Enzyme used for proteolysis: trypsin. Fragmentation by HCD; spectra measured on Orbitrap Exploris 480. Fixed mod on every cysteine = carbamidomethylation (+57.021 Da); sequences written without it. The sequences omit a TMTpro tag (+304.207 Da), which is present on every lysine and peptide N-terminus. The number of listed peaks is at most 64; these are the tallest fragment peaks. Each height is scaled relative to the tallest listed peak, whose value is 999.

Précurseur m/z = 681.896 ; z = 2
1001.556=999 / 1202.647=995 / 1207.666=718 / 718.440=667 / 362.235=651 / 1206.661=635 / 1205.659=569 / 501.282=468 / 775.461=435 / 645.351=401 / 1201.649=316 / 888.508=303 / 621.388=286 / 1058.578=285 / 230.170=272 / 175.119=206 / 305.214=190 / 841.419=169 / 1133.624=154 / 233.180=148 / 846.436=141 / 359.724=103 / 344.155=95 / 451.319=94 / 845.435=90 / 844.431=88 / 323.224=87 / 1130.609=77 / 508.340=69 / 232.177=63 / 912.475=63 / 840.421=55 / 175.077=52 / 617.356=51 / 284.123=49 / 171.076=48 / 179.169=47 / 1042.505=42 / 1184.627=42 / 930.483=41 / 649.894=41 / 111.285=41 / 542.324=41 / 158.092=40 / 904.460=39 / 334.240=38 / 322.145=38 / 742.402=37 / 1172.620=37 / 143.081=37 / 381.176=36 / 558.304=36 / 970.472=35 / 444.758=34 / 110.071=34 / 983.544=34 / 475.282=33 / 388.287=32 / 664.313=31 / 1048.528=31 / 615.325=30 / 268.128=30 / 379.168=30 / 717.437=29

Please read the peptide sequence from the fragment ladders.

Given a precursor m/z of 681.896 and a charge of 2+, the neutral mass equals 1361.777 Da.

Starting from water plus a proton (19.018), the y series reads from the C-terminus:
y1 451.319: +432.301 = K(+304.21)
y2 508.340: +57.021 = G
y3 621.388: +113.048 = P(+15.99)
y4 718.440: +97.052 = P
y5 775.461: +57.021 = G
y6 888.508: +113.047 = P(+15.99)
y7 1001.556: +113.048 = P(+15.99)
Interval from the last y ion to the full peptide (MH+): 361.23 = G with the terminal +304.21

b ladder, read from the N-terminal end, beginning with a proton (1.007):
b1 362.235: +361.228 = G with the terminal +304.21
b2 475.282: +113.047 = P(+15.99)
b 645.351: +170.069 = an unassigned stretch
b 742.402: +97.051 = P
b 912.475: +170.073 = an unassigned stretch
Interval from the last b ion to the full peptide (MH+ less H2O): 432.30 = K(+304.21)

GP[Oxidation]P[Oxidation]GPP[Oxidation]GK matches; calculated mass 1361.780 Da.

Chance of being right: 90%
Ions assigned: 451.319: y1, 508.340: y2, 621.388: y3, 718.440: y4, 359.724: y4^2+, 775.461: y5, 888.508: y6, 444.758: y6^2+, 1001.556: y7, 501.282: y7^2+, 362.235: b1, 475.282: b2, 645.351: b4, 742.402: b5, 912.475: b7, 334.240: a1, 617.356: a4, 143.081: internal P[Oxidation]G-28, 171.076: internal P[Oxidation]G, 268.128: internal P[Oxidation]GP, 284.123: internal P[Oxidation]P[Oxidation]G, 381.176: internal P[Oxidation]P[Oxidation]GP, 305.214: whole tag